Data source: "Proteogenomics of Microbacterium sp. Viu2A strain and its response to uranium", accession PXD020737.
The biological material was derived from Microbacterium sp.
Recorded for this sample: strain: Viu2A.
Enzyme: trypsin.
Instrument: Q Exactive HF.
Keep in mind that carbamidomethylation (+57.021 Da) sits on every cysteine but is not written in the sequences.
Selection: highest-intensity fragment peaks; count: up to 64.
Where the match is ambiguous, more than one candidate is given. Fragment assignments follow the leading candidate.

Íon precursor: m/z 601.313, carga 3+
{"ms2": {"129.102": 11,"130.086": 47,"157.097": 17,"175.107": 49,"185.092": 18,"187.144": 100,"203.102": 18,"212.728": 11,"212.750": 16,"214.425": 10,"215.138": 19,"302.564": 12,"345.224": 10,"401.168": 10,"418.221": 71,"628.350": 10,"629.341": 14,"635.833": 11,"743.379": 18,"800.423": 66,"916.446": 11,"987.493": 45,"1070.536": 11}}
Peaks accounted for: 418.221 -> y3, 800.423 -> y13++, 175.107 -> a2, 185.092 -> b2-H2O, 203.102 -> b2, 743.379 -> y6, 635.833 -> y10++, 401.168 -> b4-H2O
Top candidate: TTSEIKQDRPLDGWR [good, 90%]
Theoretical neutral mass: 1800.9119 Da
Intensity explained: 43%
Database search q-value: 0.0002
Protein: Uroporphyrinogen-III synthase (NMQ05_16295, A0ACD4B4N8)
Order taken from the database: S3-I5, K6-R9, P10-D12, G13-R15